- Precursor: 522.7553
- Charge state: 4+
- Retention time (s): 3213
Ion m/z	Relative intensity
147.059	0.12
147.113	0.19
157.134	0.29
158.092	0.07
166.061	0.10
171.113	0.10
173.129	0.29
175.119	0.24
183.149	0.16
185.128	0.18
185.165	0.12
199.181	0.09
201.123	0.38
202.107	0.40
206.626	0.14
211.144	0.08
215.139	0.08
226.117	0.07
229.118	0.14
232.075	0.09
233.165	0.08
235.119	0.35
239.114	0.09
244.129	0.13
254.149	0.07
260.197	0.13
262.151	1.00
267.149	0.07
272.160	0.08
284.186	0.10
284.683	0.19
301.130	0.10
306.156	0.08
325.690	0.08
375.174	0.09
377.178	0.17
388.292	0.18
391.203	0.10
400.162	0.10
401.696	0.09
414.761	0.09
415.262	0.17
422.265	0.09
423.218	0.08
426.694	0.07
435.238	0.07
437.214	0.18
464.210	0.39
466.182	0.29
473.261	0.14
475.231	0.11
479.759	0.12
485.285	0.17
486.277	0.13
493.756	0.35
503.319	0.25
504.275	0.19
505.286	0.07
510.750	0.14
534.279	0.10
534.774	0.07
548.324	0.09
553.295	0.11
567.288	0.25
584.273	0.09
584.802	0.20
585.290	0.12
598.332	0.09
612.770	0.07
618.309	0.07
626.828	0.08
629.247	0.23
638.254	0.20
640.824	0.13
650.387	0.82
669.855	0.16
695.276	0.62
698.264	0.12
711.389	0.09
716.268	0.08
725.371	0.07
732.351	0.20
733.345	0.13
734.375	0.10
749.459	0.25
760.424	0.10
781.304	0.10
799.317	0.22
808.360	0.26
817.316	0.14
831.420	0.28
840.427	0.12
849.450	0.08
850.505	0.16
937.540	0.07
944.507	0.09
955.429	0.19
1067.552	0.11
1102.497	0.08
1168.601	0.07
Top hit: LASIHTPEHFFIGC[Propionamide]SDSR
Estimated probability: 90%
Mods: propionamide on C14
Chemical formula: C92H138N26O28S
Calculated mass: 2086.9895 Da
Precursor error: +1.3 ppm
Backbone bonds with an ion: 12 of 17
Protein: carbonic anhydrase (Esi_0368_0022, D8LLJ1)
Position in protein: 203-220
Observed mass: 2086.992 Da
Interpreted peaks:
157.134  a2
158.092  y1-NH3
175.119  y1
185.128  b2
254.149  b3-H2O
262.151  y2
272.160  b3
377.178  y3
464.210  y4
493.756  b9 2+
567.288  b10 2+
638.254  y5
640.824  b11 2+
695.276  y6
808.360  y7
849.450  b8
955.429  y8
1102.497  y9

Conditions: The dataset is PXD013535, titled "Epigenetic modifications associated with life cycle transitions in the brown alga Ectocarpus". The sample material stems from Ectocarpus siliculosus. Experimental condition: strain: Ec32; material: histones from isolated nuclei; extract: acid-extracted histones, SDS-PAGE gel band, protease digest. The proteins had been digested by trypsin. Setup: Q Exactive HF-X, HCD.